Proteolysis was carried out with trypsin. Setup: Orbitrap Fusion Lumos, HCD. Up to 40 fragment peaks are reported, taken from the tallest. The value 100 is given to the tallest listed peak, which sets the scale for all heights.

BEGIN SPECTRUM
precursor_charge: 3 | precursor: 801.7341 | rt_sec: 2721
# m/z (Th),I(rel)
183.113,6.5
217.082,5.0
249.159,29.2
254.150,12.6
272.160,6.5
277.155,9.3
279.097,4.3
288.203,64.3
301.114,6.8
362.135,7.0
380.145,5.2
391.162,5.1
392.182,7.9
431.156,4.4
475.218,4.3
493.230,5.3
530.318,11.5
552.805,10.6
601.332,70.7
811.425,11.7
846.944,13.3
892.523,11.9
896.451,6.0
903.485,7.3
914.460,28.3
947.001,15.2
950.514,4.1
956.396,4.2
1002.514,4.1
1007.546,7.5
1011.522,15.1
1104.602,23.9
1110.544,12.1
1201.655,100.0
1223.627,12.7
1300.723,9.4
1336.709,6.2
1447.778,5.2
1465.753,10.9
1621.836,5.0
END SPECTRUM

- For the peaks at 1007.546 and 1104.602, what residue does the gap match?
  A gap of 97.056 fits proline (P), residue mass 97.053.

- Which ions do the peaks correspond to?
  m/z 217.082: internal DT
m/z 249.159: a2
m/z 277.155: b2
m/z 279.097: internal YD
m/z 288.203: y2
m/z 301.114: internal GNE
m/z 362.135: internal YDT-18
m/z 380.145: internal YDT
m/z 391.162: internal NEF
m/z 392.182: b3
m/z 475.218: b4-18
m/z 493.230: b4
m/z 552.805: y9^2
m/z 601.332: y10^2
m/z 892.523: y7
m/z 956.396: b8
m/z 1007.546: y8
m/z 1104.602: y9
m/z 1201.655: y10
m/z 1300.723: y11

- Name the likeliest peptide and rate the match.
  LYDTYGNEFVPPDFTIKDIR
P(correct): 99%

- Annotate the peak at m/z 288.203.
  m/z 288.203 represents y2, namely the last 2 residues (IR), charge 1+.

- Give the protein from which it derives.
  Fatty acid desaturase domain-containing protein (CTHT_0000240, G0RXS7, Chaetomium thermophilum), residues 62 to 81.

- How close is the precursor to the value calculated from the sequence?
  Calculated m/z 801.7338 implies an error of +0.4 ppm.

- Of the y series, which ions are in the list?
  y2, y7, y8, y9, y10 and y11.